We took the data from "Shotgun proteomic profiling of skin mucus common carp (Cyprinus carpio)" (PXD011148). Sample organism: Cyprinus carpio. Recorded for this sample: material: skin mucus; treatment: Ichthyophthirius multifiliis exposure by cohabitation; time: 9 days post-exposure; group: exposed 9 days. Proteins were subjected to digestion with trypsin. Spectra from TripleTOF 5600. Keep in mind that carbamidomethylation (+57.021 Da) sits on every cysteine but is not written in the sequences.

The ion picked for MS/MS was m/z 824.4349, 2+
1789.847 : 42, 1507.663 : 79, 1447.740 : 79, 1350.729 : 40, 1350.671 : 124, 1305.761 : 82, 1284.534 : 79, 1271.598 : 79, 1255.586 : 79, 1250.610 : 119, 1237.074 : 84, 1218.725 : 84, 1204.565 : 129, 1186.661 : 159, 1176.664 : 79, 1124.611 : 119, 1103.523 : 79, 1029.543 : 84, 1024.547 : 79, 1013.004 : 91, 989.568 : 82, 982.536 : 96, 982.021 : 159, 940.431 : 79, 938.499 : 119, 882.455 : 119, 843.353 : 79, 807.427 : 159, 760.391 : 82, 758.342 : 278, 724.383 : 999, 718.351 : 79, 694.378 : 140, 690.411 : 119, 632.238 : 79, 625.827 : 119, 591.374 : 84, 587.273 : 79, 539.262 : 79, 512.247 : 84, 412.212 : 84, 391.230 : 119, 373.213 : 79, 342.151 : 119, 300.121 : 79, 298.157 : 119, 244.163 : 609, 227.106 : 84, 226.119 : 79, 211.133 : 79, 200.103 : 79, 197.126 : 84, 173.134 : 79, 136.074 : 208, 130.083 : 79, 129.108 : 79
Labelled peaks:
* 244.163 = y2 +PK
* 391.230 = y3 +F
* 690.411 = y6 +VTV
* 1124.611 = y10
* 1350.671 = y12 +PE
* 1447.740 = y13 +P
* 724.383 = y13²⁺
* 130.083 = y1-NH3
* 940.431 = b9-H2O
* 136.074 = imm. Y
Possible sequences:
1. VTPPEGYDVVTVFPK, 90%
Mods: none; Theoretical neutral mass: 1646.8556 Da; Bond coverage: 6 of 14; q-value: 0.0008; Order not shown by the fragments: V1-T2, P4-E5, G6-V9, V10-V12, P14-K15